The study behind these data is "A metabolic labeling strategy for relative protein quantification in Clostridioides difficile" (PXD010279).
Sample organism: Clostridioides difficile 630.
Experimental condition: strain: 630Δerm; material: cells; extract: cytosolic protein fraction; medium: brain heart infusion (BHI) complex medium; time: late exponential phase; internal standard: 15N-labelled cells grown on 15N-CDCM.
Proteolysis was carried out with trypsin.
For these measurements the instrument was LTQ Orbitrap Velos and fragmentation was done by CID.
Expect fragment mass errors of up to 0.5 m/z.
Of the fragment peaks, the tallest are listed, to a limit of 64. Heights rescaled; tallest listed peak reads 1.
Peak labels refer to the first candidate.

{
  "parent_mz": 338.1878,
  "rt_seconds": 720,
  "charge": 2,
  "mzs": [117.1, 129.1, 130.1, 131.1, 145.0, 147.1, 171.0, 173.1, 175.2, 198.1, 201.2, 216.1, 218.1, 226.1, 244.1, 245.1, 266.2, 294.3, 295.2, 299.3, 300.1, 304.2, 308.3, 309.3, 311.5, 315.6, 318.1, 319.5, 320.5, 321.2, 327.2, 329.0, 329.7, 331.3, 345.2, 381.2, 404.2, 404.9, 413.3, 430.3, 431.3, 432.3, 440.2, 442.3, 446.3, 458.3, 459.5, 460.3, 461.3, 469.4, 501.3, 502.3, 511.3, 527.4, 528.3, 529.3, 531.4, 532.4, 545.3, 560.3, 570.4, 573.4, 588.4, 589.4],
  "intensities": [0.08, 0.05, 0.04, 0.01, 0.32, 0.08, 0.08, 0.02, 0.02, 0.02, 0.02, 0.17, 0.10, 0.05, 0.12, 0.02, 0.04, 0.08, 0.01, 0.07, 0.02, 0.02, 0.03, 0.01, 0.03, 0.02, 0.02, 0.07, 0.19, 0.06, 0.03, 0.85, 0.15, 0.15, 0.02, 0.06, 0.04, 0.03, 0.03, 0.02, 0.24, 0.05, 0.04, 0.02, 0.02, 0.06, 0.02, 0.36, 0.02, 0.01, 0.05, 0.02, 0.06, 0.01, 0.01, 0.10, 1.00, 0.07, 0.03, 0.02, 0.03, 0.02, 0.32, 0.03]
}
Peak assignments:
m/z 147.1: y1 +K
m/z 218.1: y2 +A
m/z 331.3: y3 +L
m/z 460.3: y4 +E
m/z 531.4: y5 +A
m/z 266.2: y5^2
m/z 588.4: y6 +G
m/z 145.0: b2 +SG
m/z 216.1: b3 +A
m/z 345.2: b4 +E
m/z 458.3: b5 +L
m/z 529.3: b6 +A
m/z 570.4: y6-H2O
m/z 327.2: b4-H2O
m/z 440.2: b5-H2O
m/z 511.3: b6-H2O
m/z 117.1: a2
m/z 501.3: a6
m/z 329.0: precursor-H2O^2
m/z 461.3: y4+i
m/z 532.4: y5+i
m/z 589.4: y6+i
Candidate: SGAELAK - confident
Modified residues: none; Molecular formula: C28H50N8O11; Calculated mass: 674.3599 Da; Error: +1.7 ppm; Cleavages seen: 6 of 6; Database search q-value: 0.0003; Precursor neutral mass: 674.361 Da